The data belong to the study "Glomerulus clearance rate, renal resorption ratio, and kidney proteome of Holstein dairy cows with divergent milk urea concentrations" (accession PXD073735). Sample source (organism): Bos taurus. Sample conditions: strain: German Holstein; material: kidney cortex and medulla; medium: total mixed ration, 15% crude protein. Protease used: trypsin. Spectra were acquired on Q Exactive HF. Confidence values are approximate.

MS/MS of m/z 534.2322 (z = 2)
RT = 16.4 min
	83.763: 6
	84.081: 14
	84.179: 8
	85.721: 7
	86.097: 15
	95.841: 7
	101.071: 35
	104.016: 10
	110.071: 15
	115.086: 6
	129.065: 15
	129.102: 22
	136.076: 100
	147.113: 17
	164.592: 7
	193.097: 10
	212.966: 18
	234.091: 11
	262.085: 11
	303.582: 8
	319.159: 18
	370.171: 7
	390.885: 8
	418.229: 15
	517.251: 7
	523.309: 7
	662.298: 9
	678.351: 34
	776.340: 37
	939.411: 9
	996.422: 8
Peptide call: AGYNEDVGDK (prob. 0.90)
PTMs: none; Elemental formula: C44H66N12O19; Monoisotopic mass: 1066.4567 Da; Precursor mass error: -6.4 ppm; Bonds covered: 7 of 9; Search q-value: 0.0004; Protein: NADH dehydrogenase [ubiquinone] 1 alpha subcomplex subunit 10, mitochondrial (NDUFA10, P34942); Protein's organism: Bos taurus; Order taken from the database: E5-D6, G8-D9
Assignments:
84.08 immonium K-NH3
101.07 a2+
129.07 b2+
129.10 y1-H2O+
136.08 immonium Y
147.11 y1+
319.16 y3+
418.23 y4+
662.30 y6+
776.34 y7+
939.41 y8+
996.42 y9+